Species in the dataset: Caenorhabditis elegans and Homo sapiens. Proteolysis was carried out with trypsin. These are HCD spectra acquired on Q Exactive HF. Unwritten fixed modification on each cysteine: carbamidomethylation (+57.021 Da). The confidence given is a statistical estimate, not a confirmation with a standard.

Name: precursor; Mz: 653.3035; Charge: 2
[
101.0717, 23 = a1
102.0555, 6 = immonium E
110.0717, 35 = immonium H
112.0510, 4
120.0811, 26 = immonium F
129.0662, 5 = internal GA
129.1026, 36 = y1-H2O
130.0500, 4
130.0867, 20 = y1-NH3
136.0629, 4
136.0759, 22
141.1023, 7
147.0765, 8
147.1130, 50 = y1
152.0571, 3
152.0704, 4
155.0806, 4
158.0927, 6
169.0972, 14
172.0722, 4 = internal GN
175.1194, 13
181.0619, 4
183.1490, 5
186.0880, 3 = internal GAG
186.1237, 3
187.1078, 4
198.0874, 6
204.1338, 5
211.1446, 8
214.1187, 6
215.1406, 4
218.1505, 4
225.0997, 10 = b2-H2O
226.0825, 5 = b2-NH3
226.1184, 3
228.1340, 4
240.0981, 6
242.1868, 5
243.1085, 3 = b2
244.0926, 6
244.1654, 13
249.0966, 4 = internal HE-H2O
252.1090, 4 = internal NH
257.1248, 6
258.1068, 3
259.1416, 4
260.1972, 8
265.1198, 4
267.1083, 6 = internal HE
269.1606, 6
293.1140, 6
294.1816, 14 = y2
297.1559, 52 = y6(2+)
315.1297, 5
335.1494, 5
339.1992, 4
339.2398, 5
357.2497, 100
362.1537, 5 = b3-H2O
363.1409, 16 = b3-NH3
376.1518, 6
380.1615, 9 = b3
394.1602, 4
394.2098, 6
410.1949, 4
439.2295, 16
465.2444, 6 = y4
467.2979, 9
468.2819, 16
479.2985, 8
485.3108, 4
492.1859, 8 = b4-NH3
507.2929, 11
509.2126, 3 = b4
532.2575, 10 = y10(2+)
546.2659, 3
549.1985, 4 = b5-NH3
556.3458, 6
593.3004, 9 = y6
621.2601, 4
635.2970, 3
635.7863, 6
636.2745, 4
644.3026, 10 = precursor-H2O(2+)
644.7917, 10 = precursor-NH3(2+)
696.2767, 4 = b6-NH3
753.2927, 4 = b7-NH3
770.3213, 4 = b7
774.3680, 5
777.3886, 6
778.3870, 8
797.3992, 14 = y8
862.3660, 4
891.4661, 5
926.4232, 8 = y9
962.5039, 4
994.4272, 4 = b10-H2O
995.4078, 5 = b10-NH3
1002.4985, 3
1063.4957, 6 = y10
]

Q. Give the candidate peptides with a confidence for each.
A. QNHEGFGAGNFK [confident, 99%]

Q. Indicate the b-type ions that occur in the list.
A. b2, b3, b4 and b7.

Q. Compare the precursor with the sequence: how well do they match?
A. Expected m/z 653.3022; deviation +2.0 ppm.

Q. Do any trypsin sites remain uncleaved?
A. Count: 0.

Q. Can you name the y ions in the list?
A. y1, y2, y4, y6, y8, y9 and y10.